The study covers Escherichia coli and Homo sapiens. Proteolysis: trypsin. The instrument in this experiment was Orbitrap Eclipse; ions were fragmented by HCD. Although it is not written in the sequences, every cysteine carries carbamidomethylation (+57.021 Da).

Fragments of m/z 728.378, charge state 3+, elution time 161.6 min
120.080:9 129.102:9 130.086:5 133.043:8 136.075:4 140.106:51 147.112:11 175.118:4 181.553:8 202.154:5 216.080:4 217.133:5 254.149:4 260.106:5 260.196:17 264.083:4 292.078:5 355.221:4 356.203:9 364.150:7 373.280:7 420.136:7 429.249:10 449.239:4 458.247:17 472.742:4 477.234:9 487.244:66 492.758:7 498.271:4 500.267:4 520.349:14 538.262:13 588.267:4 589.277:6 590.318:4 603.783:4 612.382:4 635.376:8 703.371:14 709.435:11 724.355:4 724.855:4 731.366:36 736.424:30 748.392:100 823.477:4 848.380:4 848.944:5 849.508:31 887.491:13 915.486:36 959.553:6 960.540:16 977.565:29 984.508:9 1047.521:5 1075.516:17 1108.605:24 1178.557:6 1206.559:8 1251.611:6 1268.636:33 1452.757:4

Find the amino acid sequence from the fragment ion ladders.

Precursor neutral mass is 2182.112 Da (m/z 728.378, charge state 3+).

y ladder (C-terminus first), start = water + proton (19.018):
y1 147.112: +128.094 = K
y2 260.196: +113.084 = L/I
y3 373.280: +113.084 = L/I
y4 520.349: +147.069 = F
y5 635.376: +115.027 = D
y6 736.424: +101.048 = T
y7 849.508: +113.084 = L/I
y8 977.565: +128.057 = Q
y9 1108.605: +131.040 = M
y10 1268.636: +160.031 = C(+57.02)
y 1452.757: +184.121 = maybe A + L/I; order not shown
End of the y ladder to MH+: 730.36 = a stretch that the mass alone does not identify

b fragments, read from the N-terminus, starting with one proton (1.007):
b 356.203: +355.196 = a stretch that the mass alone does not identify
b 487.244: +131.041 = M
b 731.366: +244.122 = maybe F + P, or L/I + M; order not shown
b 915.486: +184.120 = maybe A + L/I; order not shown
b 1075.516: +160.030 = C(+57.02)
b 1206.559: +131.043 = M

Sequence with mass gaps: [355.196]M[244.122][184.120]CMQLTDFLLK. Leu and Ile weigh the same, so both are written L.

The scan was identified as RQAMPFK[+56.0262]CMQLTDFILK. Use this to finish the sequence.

RQA accounts for the 355.196 gap (calc. 355.197).
PF accounts for the 244.122 gap (calc. 244.121).
K[+56.0262] accounts for the 184.120 gap (calc. 184.121).
Its calculated mass is 2182.110 Da, and the precursor gives 2182.112.

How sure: very likely
Peak labels:
  120.080 imm(F)
  129.102 y1-H2O
  130.086 y1-NH3
  133.043 imm(C(cam))
  147.112 y1
  260.106 internal MQ
  260.196 y2
  264.083 internal CM-CO
  292.078 internal CM
  356.203 b3
  364.150 internal TDF
  373.280 y3
  420.136 internal CMQ
  429.249 internal PFK[+56.0262]
  449.239 b7-H2O 2+
  458.247 b7 2+
  477.234 internal LTDF
  487.244 b4
  520.349 y4
  538.262 b8 2+
  589.277 internal PFK[+56.0262]C
  603.783 b9 2+
  635.376 y5
  703.371 a6
  724.355 b11 2+
  724.855 b11 2+ isotope
  731.366 b6
  736.424 y6
  848.380 internal PFK[+56.0262]CMQ
  848.944 y13 2+
  849.508 y7
  887.491 a7
  915.486 b7
  959.553 y8-H2O
  960.540 y8-NH3
  977.565 y8
  1047.521 a8
  1075.516 b8
  1108.605 y9
  1178.557 a9
  1206.559 b9
  1251.611 y10-NH3
  1268.636 y10
  1452.757 y11